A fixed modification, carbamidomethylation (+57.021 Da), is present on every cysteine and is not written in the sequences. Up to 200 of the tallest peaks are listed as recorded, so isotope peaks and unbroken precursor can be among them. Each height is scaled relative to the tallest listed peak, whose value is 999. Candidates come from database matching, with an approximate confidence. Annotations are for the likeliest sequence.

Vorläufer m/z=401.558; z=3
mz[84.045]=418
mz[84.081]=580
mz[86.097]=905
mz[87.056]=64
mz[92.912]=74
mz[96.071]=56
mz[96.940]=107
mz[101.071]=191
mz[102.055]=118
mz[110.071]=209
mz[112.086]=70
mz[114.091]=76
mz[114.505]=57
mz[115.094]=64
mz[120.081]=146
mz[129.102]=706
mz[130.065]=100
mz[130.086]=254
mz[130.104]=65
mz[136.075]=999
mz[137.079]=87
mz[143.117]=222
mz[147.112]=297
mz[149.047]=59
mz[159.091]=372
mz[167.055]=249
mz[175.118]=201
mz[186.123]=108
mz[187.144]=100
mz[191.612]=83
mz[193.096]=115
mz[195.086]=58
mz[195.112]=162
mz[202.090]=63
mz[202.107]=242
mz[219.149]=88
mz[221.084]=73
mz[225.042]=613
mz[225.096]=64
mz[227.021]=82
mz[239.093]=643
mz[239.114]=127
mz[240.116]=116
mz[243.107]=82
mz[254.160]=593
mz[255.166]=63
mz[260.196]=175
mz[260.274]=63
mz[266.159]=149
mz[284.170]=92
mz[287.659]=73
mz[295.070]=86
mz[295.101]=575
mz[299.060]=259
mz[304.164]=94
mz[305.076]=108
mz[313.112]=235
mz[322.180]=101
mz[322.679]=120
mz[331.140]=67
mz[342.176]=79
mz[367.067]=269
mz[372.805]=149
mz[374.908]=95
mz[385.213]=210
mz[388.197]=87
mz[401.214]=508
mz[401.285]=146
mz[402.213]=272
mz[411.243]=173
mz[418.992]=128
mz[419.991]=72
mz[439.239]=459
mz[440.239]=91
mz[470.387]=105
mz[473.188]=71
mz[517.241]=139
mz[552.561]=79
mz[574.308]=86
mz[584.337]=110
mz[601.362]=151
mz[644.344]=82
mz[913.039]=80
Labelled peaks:
- 136.075: Imm-Y
- 86.097: Imm-L/I
- 129.102: y1-H2O
- 254.160: b2
- 84.081: Imm-K-NH3
- 439.239: b4
- 84.045: Imm-Q-NH3
- 147.112: y1
- 130.086: y1-NH3
- 101.071: Imm-Q
- 260.196: y2
- 411.243: a4
- 601.362: y5
- 584.337: y5-NH3
- 440.239: b4 isotope
- 137.079: Imm-Y isotope
- 191.612: b3++
- 342.176: int. QNV
- 112.086: Imm-R-NH3
- 130.104: y1-H2O isotope
- 87.056: Imm-N
- 255.166: b2 isotope
Leading candidate: RPQGYQNVLK (99%)
Backbone bonds with an ion: 6 of 9
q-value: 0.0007
Protein: Putative NADH-quinone oxidoreductase, subunit G (NITMOv2_0163, A0A0K2G6N0)

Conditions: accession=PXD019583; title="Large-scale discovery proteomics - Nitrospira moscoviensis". Material from Nitrospira moscoviensis was analysed. Recorded for this sample: run type: fraction series; strain: M-1; genome: NZ_CP011801.1; material: cells; medium: NOB mineral salts medium with nitrite; setting: membrane bioreactor, steady state; extract: soluble protein fraction, high pH reversed-phase fractionated; fraction: high pH fraction 4. Protein digestion was performed with trypsin. MS used: Q Exactive.